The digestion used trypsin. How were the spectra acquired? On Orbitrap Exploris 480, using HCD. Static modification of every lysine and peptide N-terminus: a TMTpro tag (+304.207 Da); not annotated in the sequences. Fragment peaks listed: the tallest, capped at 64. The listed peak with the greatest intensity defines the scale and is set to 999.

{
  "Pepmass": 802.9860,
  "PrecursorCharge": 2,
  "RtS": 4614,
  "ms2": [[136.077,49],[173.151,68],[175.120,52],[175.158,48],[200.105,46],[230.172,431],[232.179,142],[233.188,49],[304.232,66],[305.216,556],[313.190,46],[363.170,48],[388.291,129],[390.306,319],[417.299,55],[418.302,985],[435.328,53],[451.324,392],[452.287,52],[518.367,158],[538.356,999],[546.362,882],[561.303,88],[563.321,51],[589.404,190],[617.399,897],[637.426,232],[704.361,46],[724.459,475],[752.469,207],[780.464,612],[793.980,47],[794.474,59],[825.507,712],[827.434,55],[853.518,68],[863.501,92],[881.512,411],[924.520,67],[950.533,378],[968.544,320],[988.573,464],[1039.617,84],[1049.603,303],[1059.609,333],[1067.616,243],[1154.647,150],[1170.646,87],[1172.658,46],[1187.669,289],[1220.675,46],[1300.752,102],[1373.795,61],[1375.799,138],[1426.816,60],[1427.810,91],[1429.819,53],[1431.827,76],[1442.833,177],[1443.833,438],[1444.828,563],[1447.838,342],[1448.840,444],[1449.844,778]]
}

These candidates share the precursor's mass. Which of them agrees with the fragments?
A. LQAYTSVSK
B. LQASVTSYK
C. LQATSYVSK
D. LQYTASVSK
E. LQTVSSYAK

LQAYTSVSK (A). Per candidate, the matched b and y ions number 16 for A, 8 for B, 12 for C, 12 for D and 6 for E.

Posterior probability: 0.99
Annotation:
* 538.356 = y(2)
* 418.302 = b(1)
* 617.399 = b(3)
* 546.362 = b(2)
* 825.507 = y(5)
* 780.464 = b(4)
* 305.216 = intact tag
* 724.459 = y(4)
* 988.573 = y(6)
* 881.512 = b(5)
* 451.324 = y(1)
* 950.533 = b(6)-H2O
* 1059.609 = y(7)
* 968.544 = b(6)
* 390.306 = a(1)
* 1049.603 = b(7)-H2O
* 1187.669 = y(8)
* 1067.616 = b(7)
* 637.426 = y(3)
* 752.469 = a(4)
* 589.404 = a(3)
* 518.367 = a(2)
* 1154.647 = b(8)
* 863.501 = b(5)-H2O
* 1170.646 = y(8)-NH3
* 1039.617 = a(7)
* 853.518 = a(5)
* 794.474 = precursor-NH3++
* 136.077 = Y immonium
* 363.170 = int(QAY)
* 793.980 = precursor-H2O++
* 200.105 = int(QA)